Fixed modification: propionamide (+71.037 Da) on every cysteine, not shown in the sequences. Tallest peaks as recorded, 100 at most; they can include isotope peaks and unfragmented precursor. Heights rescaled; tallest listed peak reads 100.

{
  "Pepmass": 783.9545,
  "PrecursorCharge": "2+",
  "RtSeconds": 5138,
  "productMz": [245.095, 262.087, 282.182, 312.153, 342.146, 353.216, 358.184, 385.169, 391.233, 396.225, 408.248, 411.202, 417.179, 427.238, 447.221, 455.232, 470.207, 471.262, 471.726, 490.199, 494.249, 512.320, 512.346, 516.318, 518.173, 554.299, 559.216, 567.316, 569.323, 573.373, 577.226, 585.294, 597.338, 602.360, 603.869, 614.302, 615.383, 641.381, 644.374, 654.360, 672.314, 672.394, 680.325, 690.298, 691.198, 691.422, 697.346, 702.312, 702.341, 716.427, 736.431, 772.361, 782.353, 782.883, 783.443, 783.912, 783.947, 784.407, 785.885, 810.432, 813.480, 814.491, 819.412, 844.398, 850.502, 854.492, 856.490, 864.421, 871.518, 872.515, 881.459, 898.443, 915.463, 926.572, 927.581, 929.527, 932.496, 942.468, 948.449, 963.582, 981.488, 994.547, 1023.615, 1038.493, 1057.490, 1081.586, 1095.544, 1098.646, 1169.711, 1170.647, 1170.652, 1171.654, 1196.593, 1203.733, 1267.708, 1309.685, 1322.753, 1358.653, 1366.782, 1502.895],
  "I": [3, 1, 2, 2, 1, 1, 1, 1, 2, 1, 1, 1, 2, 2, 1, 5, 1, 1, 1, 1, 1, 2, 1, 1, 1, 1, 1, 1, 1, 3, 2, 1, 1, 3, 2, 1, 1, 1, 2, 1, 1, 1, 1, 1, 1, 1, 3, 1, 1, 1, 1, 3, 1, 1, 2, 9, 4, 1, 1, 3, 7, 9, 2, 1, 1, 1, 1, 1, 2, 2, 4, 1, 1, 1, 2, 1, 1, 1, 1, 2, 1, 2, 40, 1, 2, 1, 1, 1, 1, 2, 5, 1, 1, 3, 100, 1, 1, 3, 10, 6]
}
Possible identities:
1) LSVPM(ox)PLPTVLLDR (90%)
Modified residues: oxidation on M5 | Elemental formula: C71H123N17O20S | Precursor mass error: +6.0 ppm | Matched intensity: 57% | Bonds covered: 9 of 13 | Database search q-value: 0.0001 | Species: Homo sapiens | Observed mass: 1565.894 Da | Residues whose order the peaks leave open: L1-S2, L11-R14
Assignments:
1267.708  y11
1023.615  y9
1366.782  y12
813.480  y7
1170.652  y10
455.232  internal-PM(ox)PL
783.947  p++
245.095  internal-PM(ox)
512.320  y9++
282.182  b3-H2O
1171.654  y10 iso1
926.572  y8
716.427  y6
615.383  y5
516.318  y4
342.146  internal-PM(ox)P

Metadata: The sample was prepared from Homo sapiens. Recorded for this sample: material: cerebral cortex; clinical group: chronic traumatic encephalopathy; extract: sarkosyl-insoluble fraction. Digestion was done with trypsin. The instrument used was timsTOF Pro.